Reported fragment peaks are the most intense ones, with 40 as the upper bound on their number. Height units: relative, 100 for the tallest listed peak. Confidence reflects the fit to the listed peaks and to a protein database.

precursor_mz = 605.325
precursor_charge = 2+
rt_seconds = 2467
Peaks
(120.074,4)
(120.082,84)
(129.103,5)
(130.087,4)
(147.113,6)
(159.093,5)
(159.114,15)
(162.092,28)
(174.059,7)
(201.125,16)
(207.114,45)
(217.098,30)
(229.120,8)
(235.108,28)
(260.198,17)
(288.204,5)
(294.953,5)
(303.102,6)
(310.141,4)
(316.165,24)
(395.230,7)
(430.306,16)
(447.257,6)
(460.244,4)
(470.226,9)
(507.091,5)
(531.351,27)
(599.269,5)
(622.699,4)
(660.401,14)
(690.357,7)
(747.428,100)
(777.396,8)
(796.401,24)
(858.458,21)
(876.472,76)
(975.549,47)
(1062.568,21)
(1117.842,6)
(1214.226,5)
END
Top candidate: FSVESETGIIK
Conf.: high, 99%
Could also be: n/a
Molecular formula: C54H88N12O19 | Calculated mass: 1208.6289 Da | Bonds covered: 9 of 10 | From protein: Cadherin-6 (CDH6, P55285) | Neutral mass: 1208.635 Da | Order taken from the database: G8-I9
Peaks accounted for:
- 120.082: imm(F)
- 129.103: y1-H2O
- 130.087: y1-NH3
- 147.113: y1
- 201.125: internal VE-CO
- 207.114: a2
- 217.098: b2-H2O
- 229.120: internal VE
- 235.108: b2
- 260.198: y2
- 316.165: b3-H2O
- 430.306: y4
- 531.351: y5
- 660.401: y6
- 747.428: y7
- 858.458: y8-H2O
- 876.472: y8
- 975.549: y9
- 1062.568: y10

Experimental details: The sample is from Homo sapiens. Fragment ions were generated by HCD.